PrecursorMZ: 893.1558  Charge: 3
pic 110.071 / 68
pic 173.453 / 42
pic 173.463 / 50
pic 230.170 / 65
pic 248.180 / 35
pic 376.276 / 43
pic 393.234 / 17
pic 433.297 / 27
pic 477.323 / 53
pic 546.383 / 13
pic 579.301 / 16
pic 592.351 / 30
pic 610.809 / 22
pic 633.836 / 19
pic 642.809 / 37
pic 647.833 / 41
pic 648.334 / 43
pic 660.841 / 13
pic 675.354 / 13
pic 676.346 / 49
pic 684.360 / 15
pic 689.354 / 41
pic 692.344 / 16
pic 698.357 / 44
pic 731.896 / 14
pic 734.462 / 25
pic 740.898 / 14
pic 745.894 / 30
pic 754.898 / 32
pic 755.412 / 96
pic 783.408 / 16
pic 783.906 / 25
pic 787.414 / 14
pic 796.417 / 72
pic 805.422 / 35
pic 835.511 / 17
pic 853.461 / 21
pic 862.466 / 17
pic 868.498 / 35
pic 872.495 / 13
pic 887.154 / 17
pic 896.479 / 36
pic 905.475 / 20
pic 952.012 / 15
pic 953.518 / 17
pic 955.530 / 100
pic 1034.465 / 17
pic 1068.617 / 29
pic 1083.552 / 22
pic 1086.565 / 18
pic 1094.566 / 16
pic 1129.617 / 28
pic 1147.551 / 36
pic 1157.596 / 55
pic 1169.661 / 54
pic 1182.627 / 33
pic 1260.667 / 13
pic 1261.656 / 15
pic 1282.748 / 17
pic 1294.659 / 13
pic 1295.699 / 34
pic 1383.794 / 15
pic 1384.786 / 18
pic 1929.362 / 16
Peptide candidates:
#1 [TMT6plex]-LREEEEAAHTLTISIYDTK[TMT6plex] | secure
Mods: a TMT 6/10/11-plex tag on the N-terminus and a TMT 6/10/11-plex tag on K19
Chemical formula: C112[13C]8H195N27[15N]2O39
Monoisotopic mass: 2676.4376 Da
Intensity explained: 58%
Backbone bonds with an ion: 12 of 18
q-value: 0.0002
Protein: Dynein regulatory complex subunit 7 (DRC7, Q8IY82)
Organism: Homo sapiens
Order taken from the database: L1-A7
Explained peaks: imm. H (110.071) | cleaved tag (230.170) | y1 (376.276) | y2 (477.323) | b8++ (579.301) | y3 (592.351) | b9++ (647.833) | b9++ isotope (648.334) | b10-H2O++ (689.354) | b10++ (698.357) | b11-H2O++ (745.894) | b11++ (754.898) | y4 (755.412) | b12-H2O++ (796.417) | b12++ (805.422) | y5 (868.498) | precursor-H2O+++ (887.154) | b14++ (905.475) | y15-H2O++ (952.012) | b15-NH3++ (953.518) | y6 (955.530) | y7 (1068.617) | b7 (1086.565) | b8 (1157.596) | y8 (1169.661) | y9 (1282.748) | b9 (1294.659) | y10 (1383.794) | y10 isotope (1384.786)

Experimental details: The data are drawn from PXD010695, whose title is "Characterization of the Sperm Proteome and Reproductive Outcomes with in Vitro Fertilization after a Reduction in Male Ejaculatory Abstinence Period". The biological source of the sample is Homo sapiens. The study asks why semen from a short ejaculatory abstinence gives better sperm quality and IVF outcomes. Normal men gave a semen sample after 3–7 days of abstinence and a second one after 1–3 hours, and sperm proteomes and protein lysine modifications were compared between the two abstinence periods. Sample details: material: sperm from semen; clinical group: normal. The proteins underwent trypsin digestion. Instrument and fragmentation method: Orbitrap Fusion, HCD.